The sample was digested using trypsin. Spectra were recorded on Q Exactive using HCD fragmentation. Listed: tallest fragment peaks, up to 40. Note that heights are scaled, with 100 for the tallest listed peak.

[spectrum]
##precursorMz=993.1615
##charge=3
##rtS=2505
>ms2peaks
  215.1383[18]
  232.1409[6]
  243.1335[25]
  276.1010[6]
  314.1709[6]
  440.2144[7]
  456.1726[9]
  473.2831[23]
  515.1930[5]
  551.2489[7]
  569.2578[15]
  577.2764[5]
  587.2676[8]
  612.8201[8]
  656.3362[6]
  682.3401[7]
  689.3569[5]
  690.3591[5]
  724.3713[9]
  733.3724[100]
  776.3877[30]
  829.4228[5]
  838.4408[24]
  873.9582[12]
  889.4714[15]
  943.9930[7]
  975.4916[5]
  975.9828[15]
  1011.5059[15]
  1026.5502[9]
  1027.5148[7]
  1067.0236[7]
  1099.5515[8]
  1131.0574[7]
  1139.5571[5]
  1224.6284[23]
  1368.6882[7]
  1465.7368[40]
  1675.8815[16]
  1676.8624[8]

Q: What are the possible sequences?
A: {"IEADGTLQQAGM[Oxidation]APLPGSPTHISTDLQGR": "99%"}

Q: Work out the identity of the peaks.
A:
m/z 215.1383: a2
m/z 232.1409: y2
m/z 243.1335: b2
m/z 276.1010: internal-AGM[Oxidation]
m/z 314.1709: b3
m/z 440.2144: internal-PGSPT
m/z 473.2831: y4
m/z 569.2578: b6-H2O
m/z 577.2764: internal-PGSPTH
m/z 587.2676: b6
m/z 612.8201: y11^2+
m/z 656.3362: y12^2+
m/z 682.3401: b7-H2O
m/z 689.3569: y6
m/z 724.3713: y14-H2O^2+
m/z 733.3724: y14^2+
m/z 776.3877: y7
m/z 838.4408: y16^2+
m/z 873.9582: y17^2+
m/z 889.4714: y8
m/z 943.9930: y19-CH4SO^2+
m/z 975.9828: y19^2+
m/z 1011.5059: y20^2+
m/z 1067.0236: y21-NH3^2+
m/z 1131.0574: y22-NH3^2+
m/z 1139.5571: y22^2+
m/z 1224.6284: y11
m/z 1368.6882: y13
m/z 1465.7368: y14
m/z 1675.8815: y16

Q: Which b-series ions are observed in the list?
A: b2, b3 and b6.

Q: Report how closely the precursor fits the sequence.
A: Against the calculated m/z of 993.1610, the error is +0.5 ppm.

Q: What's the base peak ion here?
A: The ion y14^2+ gives the peak at m/z 733.3724; it corresponds to the last 14 residues (PGSPTHISTDLQGR), charge 2+.